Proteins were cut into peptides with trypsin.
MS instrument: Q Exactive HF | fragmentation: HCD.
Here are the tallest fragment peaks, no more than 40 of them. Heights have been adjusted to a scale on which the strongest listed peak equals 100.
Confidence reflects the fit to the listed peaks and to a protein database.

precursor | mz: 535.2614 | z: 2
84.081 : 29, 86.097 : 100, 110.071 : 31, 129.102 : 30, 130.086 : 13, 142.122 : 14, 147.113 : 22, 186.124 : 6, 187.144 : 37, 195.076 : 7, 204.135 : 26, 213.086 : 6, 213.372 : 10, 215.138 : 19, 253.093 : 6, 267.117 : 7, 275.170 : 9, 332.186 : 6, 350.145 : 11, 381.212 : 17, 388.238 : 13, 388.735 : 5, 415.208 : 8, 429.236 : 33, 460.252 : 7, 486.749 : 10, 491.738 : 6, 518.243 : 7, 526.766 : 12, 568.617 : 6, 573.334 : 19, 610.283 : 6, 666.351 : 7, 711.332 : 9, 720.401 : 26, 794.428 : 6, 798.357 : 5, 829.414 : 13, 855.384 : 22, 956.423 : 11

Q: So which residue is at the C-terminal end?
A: Lysine, symbol K.

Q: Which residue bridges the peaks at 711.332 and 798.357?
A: Gap 87.025: serine (S), residue mass 87.032.

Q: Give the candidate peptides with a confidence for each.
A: ITGSTNDYAK, very strong, 99%

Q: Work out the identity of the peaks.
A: K-NH3 immonium at 84.081; L/I immonium at 86.097; y1-H2O at 129.102; y1-NH3 at 130.086; y1 at 147.113; a2 at 187.144; b2 at 215.138; y3 at 381.212; y5 at 610.283; y6 at 711.332; y7 at 798.357; y8 at 855.384; y9 at 956.423

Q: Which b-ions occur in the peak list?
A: b2.

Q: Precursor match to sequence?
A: -0.5 ppm, based on a calculated m/z of 535.2617.